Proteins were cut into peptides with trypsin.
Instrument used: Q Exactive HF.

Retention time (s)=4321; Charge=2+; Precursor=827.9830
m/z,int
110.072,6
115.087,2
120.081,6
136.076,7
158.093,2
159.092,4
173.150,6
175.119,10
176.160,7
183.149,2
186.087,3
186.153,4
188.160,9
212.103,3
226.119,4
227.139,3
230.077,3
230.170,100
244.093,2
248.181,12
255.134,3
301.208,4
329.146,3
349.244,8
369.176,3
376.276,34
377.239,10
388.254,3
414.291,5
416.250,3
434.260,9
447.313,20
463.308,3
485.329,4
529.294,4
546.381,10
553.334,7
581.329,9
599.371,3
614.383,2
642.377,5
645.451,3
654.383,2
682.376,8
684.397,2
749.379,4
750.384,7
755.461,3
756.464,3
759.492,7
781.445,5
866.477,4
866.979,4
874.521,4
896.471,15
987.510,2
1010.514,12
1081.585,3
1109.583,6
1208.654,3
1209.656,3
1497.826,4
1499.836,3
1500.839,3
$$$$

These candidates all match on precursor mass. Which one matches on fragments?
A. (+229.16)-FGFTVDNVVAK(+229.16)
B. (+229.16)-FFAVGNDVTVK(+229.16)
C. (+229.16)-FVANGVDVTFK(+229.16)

Chosen: A ((+229.16)-FGFTVDNVVAK(+229.16)).

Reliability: confident
Ion assignments:
imm. F 120.08
cleaved tag 230.17
internal VDN 329.15
a1 349.24
y1 376.28
b1 377.24
b2-H2O 416.25
b2 434.26
y2 447.31
y3 546.38
a3 553.33
b3 581.33
y4 645.45
a4 654.38
b4 682.38
y5 759.49
b5 781.45
y6 874.52
b6 896.47
b7 1010.51
a8 1081.59
b8 1109.58
b9 1208.65
b9 isotope 1209.66